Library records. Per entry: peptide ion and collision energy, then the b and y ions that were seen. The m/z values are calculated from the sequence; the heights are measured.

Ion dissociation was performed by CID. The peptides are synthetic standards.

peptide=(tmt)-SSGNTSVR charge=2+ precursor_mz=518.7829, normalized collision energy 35
175.119 0.66 <y1>
274.187 0.07 <y2>
288.659 0.03 <y5^2+>
317.202 0.19 <b1>
360.685 0.01 <y7^2+>
361.219 0.06 <y3>
404.234 0.18 <b2>
461.256 0.21 <b3>
462.267 0.10 <y4>
575.299 0.42 <b4>
576.310 0.09 <y5>
633.331 0.46 <y6>
676.346 0.49 <b5>
720.363 0.43 <y7>
763.378 0.93 <b6>
862.447 1.00 <b7>

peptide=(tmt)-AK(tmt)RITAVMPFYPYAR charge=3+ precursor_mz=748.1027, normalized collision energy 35
407.787 0.08 <b3^2+>
457.232 0.03 <y7^2+>
506.272 0.16 <y4>
514.853 0.05 <b5^2+>
522.752 0.01 <y8^2+>
550.371 0.08 <b6^2+>
599.905 0.21 <b7^2+>
658.465 0.06 <b2>
665.426 0.27 <b8^2+>
669.336 0.04 <y5>
713.952 0.04 <b9^2+>
714.871 0.06 <y12^2+>
787.486 0.32 <b10^2+>
816.404 0.02 <y6>
869.018 0.44 <b11^2+>
913.457 0.25 <y7>
917.544 0.04 <b12^2+>
971.550 0.01 <y14^2+>
999.076 0.15 <b13^2+>
1028.698 0.02 <b5>
1034.594 0.31 <b14^2+>
1044.497 1.00 <y8>
1143.566 0.02 <y9>
1198.804 0.02 <b7>
1214.603 0.02 <y10>
1315.650 0.02 <y11>
1329.844 0.02 <b8>
1428.734 0.01 <y12>

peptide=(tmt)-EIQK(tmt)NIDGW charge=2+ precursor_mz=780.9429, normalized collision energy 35
359.213 0.07 <b1>
472.297 0.03 <b2>
479.310 0.05 <b4^2+>
536.332 0.09 <b5^2+>
592.874 0.08 <b6^2+>
600.355 0.03 <b3>
601.840 0.06 <y8^2+>
650.387 1.00 <b7^2+>
678.898 0.16 <b8^2+>
957.613 0.01 <b4>
961.530 0.02 <y6>
1071.656 0.01 <b5>
1089.589 0.03 <y7>
1202.673 0.03 <y8>

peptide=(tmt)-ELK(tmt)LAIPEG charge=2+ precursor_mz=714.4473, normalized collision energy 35
302.135 0.11 <y3>
359.213 0.02 <b1>
415.219 0.04 <y4>
472.297 0.10 <b2>
507.342 0.66 <b5^2+>
563.884 1.00 <b6^2+>
612.410 0.02 <b7^2+>
676.931 0.16 <b8^2+>
829.555 0.01 <b3>
942.639 0.02 <b4>
1013.676 0.09 <b5>
1069.682 0.01 <y8>
1126.760 0.29 <b6>

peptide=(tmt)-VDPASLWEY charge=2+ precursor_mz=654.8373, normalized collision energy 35
311.124 0.16 <y2>
329.239 0.03 <b1>
444.266 0.08 <b2>
497.203 0.31 <y3>
541.318 0.01 <b3>
610.287 0.19 <y4>
612.355 0.15 <b4>
697.319 0.05 <y5>
699.387 0.16 <b5>
812.472 1.00 <b6>
865.409 0.03 <y7>
980.436 0.02 <y8>
998.551 0.54 <b7>
1127.593 0.07 <b8>

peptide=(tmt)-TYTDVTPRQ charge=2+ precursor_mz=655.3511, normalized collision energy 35
303.178 0.02 <y2>
331.218 0.06 <b1>
400.230 0.07 <y3>
490.246 0.06 <y8^2+>
494.281 0.05 <b2>
501.278 0.05 <y4>
582.317 0.42 <b8^2+>
595.329 0.05 <b3>
600.346 0.86 <y5>
710.356 1.00 <b4>
715.373 0.02 <y6>
809.424 0.10 <b5>
816.421 0.05 <y7>
910.472 0.27 <b6>
979.484 0.07 <y8>

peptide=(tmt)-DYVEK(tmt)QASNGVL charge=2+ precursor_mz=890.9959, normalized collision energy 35
345.197 0.08 <b1>
508.260 0.07 <b2>
607.329 0.08 <b3>
611.348 0.12 <b6^2+>
646.866 0.21 <b7^2+>
690.382 0.09 <b8^2+>
736.371 0.13 <b4>
747.404 0.23 <b9^2+>
775.914 0.61 <b10^2+>
825.449 1.00 <b11^2+>
1045.620 0.11 <y8>
1093.629 0.06 <b5>
1174.663 0.07 <y9>
1221.688 0.05 <b6>
1273.731 0.03 <y10>
1292.725 0.04 <b7>
1379.757 0.02 <b8>
1436.795 0.07 <y11>
1493.800 0.01 <b9>

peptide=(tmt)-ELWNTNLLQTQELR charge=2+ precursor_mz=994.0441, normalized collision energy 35
288.203 0.08 <y2>
359.213 0.85 <b1>
444.251 0.19 <y7^2+>
472.297 0.85 <b2>
545.304 0.08 <y4>
557.814 0.08 <y9^2+>
646.352 0.46 <y5>
658.376 0.62 <b3>
665.360 0.12 <y11^2+>
758.399 0.73 <y12^2+>
772.419 0.54 <b4>
774.410 0.65 <y6>
873.467 0.88 <b5>
887.495 0.54 <y7>
987.510 0.08 <b6>
1000.579 0.08 <y8>
1100.594 1.00 <b7>
1114.621 0.46 <y9>
1213.678 0.92 <b8>
1215.669 0.62 <y10>
1329.712 0.69 <y11>
1341.736 0.46 <b9>
1442.784 0.19 <b10>
1515.791 0.81 <y12>
1570.843 0.04 <b11>
1628.875 0.46 <y13>
1699.885 0.15 <b12>
1812.969 0.19 <b13>

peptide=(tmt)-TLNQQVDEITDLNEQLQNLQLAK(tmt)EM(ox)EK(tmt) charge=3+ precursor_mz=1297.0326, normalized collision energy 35
686.403 0.18 <b4>
781.396 0.09 <y4>
814.462 0.27 <b5>
839.484 0.18 <y10^2+>
903.513 0.18 <y11^2+>
913.530 0.27 <b6>
1024.085 0.27 <y13^2+>
1028.557 0.91 <b7>
1088.606 0.09 <y14^2+>
1138.654 0.18 <y5>
1145.627 0.36 <y15^2+>
1157.600 0.45 <b8>
1202.170 0.64 <y16^2+>
1209.691 0.27 <y6>
1259.683 0.27 <y17^2+>
1270.684 0.73 <b9>
1310.207 0.18 <y18^2+>
1322.775 0.18 <y7>
1366.749 0.27 <y19^2+>
1371.732 0.18 <b10>
1431.270 0.82 <y20^2+>
1450.834 0.18 <y8>
1486.759 1.00 <b11>
1488.784 0.45 <y21^2+>
1554.851 0.45 <b23^2+>
1563.918 0.09 <y9>
1599.843 0.36 <b12>
1602.347 0.09 <y23^2+>
1619.372 0.55 <b24^2+>
1677.961 0.18 <y10>
1692.890 0.09 <b25^2+>
1713.886 0.09 <b13>
1723.398 0.27 <y25^2+>
1757.411 0.18 <b26^2+>
1779.940 0.09 <y26^2+>
1806.020 0.09 <y11>
1842.928 0.18 <b14>
1970.987 0.18 <b15>

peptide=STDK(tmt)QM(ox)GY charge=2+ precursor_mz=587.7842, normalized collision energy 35
182.081 0.02 <y1>
189.087 0.02 <b2>
239.103 0.07 <y2>
304.114 0.03 <b3>
331.190 0.03 <b4^2+>
386.138 0.37 <y3>
395.219 0.04 <b5^2+>
436.231 0.02 <y5^2+>
468.737 1.00 <b6^2+>
493.744 0.31 <y6^2+>
497.247 0.68 <b7^2+>
514.197 0.19 <y4>
544.268 0.07 <y7^2+>
661.372 0.40 <b4>
789.430 0.59 <b5>
871.455 0.09 <y5>
936.466 0.07 <b6>
986.481 0.07 <y6>

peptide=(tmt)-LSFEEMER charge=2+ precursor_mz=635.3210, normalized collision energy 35
304.162 0.02 <y2>
343.254 0.24 <b1>
430.286 0.15 <b2>
435.202 0.56 <y3>
564.245 0.50 <y4>
577.355 0.17 <b3>
693.287 0.07 <y5>
706.397 0.68 <b4>
835.440 1.00 <b5>
840.356 0.15 <y6>
927.388 0.58 <y7>
966.480 0.36 <b6>
1095.523 0.60 <b7>

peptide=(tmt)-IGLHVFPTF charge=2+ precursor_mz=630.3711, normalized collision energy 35
267.134 0.08 <y2>
325.713 0.12 <b4^2+>
343.254 0.04 <b1>
364.187 0.41 <y3>
375.247 0.12 <b5^2+>
400.276 0.01 <b2>
448.781 0.21 <b6^2+>
459.248 0.03 <y8^2+>
497.308 0.06 <b7^2+>
511.255 0.24 <y4>
513.360 0.08 <b3>
547.832 0.30 <b8^2+>
610.324 0.03 <y5>
650.419 0.12 <b4>
747.382 0.02 <y6>
749.487 0.35 <b5>
896.556 1.00 <b6>
917.488 0.06 <y8>

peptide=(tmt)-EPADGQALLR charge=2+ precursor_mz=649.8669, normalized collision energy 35
288.203 0.01 <y2>
359.213 0.67 <b1>
401.287 0.03 <y3>
456.266 0.02 <b2>
470.764 0.03 <y9^2+>
472.324 0.04 <y4>
527.303 0.06 <b3>
600.383 0.01 <y5>
642.330 0.84 <b4>
657.404 1.00 <y6>
699.351 0.02 <b5>
772.431 0.03 <y7>
827.410 0.05 <b6>
843.468 0.02 <y8>
898.447 0.11 <b7>
940.521 0.88 <y9>
1011.531 0.11 <b8>
1124.615 0.10 <b9>